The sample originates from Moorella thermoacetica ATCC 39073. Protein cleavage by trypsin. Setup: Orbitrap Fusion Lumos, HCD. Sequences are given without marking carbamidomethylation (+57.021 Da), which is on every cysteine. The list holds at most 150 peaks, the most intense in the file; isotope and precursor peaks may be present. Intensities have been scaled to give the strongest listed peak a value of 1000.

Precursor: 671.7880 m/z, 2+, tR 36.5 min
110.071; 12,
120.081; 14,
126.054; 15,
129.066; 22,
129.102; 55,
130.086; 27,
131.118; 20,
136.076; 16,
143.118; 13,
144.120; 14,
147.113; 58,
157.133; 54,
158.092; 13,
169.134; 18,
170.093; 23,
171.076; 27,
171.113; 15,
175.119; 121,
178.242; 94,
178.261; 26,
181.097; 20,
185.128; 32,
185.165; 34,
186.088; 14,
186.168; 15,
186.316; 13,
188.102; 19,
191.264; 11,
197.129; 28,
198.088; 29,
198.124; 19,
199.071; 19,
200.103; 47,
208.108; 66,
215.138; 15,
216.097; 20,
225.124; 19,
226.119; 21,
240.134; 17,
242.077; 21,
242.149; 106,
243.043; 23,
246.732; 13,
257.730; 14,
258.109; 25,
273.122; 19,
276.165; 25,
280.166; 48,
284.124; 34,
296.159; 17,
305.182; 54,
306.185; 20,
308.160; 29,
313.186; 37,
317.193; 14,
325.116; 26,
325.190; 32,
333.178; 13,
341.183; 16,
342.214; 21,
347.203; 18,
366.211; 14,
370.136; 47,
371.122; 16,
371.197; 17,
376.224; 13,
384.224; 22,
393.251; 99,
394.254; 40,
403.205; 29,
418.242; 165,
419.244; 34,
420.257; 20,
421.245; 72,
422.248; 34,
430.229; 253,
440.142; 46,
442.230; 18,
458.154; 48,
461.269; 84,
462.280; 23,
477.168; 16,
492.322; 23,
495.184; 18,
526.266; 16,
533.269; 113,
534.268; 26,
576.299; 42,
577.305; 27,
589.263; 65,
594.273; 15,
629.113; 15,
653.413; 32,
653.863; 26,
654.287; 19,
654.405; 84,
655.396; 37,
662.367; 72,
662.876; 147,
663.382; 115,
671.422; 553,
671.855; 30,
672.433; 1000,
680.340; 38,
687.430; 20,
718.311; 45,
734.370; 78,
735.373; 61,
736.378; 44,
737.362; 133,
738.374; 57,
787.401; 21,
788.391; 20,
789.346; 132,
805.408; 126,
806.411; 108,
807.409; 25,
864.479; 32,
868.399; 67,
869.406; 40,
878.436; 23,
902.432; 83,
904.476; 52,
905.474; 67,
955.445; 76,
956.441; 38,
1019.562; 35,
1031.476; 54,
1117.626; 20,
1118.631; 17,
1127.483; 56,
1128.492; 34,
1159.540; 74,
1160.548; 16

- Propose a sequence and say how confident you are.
  QSGDSMGFN(+0.98)AATR
ID confidence: 0.99

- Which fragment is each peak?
  120.081 F immonium
158.092 y1-NH3+
175.119 y1+
188.102 a2+
198.088 b2-H2O+
199.071 b2-NH3+
216.097 b2+
258.109 N(+0.98)AA internal
273.122 b3+
276.165 y2+
347.203 y3+
370.136 b4-H2O+
371.122 b4-NH3+
418.242 y4+
419.244 y4+ iso1
458.154 b5-NH3+
533.269 y5+
534.268 y5+ iso1
680.340 y6+
737.362 y7+
868.399 y8+
869.406 y8+ iso1
955.445 y9+
956.441 y9+ iso1
1127.483 y11+
1128.492 y11+ iso1

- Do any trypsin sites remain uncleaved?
  The peptide contains none.

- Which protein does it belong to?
  Chaperonin GroEL 2 (groEL2, Q2RGL8), residues 468 to 480 (shared; other genes: 1).